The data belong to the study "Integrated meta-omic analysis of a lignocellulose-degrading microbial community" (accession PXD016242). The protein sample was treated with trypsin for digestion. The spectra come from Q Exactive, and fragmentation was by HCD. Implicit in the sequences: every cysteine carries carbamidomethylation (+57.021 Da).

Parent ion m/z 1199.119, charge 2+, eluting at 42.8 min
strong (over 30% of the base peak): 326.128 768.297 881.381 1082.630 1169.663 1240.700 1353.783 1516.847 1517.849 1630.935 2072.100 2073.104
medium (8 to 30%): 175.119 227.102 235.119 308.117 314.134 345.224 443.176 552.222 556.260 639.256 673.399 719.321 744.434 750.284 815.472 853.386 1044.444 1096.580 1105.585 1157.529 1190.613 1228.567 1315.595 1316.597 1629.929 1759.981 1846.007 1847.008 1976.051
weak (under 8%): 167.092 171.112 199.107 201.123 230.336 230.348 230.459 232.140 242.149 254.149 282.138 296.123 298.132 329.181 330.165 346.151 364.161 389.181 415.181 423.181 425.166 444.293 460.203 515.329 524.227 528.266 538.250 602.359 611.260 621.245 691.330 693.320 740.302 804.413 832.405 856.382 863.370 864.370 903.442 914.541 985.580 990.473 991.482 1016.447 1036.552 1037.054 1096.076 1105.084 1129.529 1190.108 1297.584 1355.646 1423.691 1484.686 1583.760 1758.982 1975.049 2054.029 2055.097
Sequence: MGHPESEIYLASPAVAAASAVLGR
Confidence in the match: secure
Calculated monoisotopic mass: 2396.2158 Da | Explained intensity: 91% | Bond coverage: 22 of 23 | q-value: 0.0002 | Protein match: 3-isopropylmalate dehydratase large subunit (leuC, A3DHI4) | Residues: 389-412 | Neutral mass: 2396.223 Da | Order not fixed by the main ion series: M1-G2
Fragment ions: 171.112 (internal AV) | 175.119 (y1) | 199.107 (internal PE-CO) | 227.102 (internal PE) | 232.140 (y2) | 235.119 (internal HP) | 242.149 (internal AVA) | 296.123 (internal PES-H2O) | 298.132 (a3) | 308.117 (b3-H2O) | 314.134 (internal PES) | 326.128 (b3) | 329.181 (internal ASAV) | 330.165 (internal SEI) | 345.224 (y3) | 346.151 (internal HPE-H2O) | 364.161 (internal HPE) | 423.181 (b4) | 443.176 (internal PESE) | 444.293 (y4) | 515.329 (y5) | 524.227 (a5) | 552.222 (b5) | 556.260 (internal PESEI) | 602.359 (y6) | 611.260 (a6) | 621.245 (b6-H2O) | 639.256 (b6) | 673.399 (y7) | 719.321 (internal PESEIY) | 740.302 (a7) | 744.434 (y8) | 750.284 (b7-H2O) | 768.297 (b7) | 815.472 (y9) | 853.386 (a8) | 863.370 (b8-H2O) | 864.370 (b8-H2O isotope) | 881.381 (b8) | 914.541 (y10) | 985.580 (y11) | 1016.447 (a9) | 1036.552 (y21++) | 1037.054 (y21++ isotope) | 1044.444 (b9) | 1082.630 (y12) | 1096.076 (y22-H2O++) | 1096.580 (y22-NH3++) | 1105.084 (y22++) | 1105.585 (y22++ isotope) | 1129.529 (a10) | 1157.529 (b10) | 1169.663 (y13) | 1190.108 (precursor-H2O++) | 1228.567 (b11) | 1240.700 (y14) | 1297.584 (b12-H2O) | 1315.595 (b12) | 1316.597 (b12 isotope) | 1353.783 (y15) | 1516.847 (y16) | 1517.849 (y16 isotope) | 1629.929 (y17) | 1630.935 (y17 isotope) | 1758.982 (y18) | 1846.007 (y19) | 1847.008 (y19 isotope) | 1975.049 (y20) | 1976.051 (y20 isotope) | 2072.100 (y21) | 2073.104 (y21 isotope)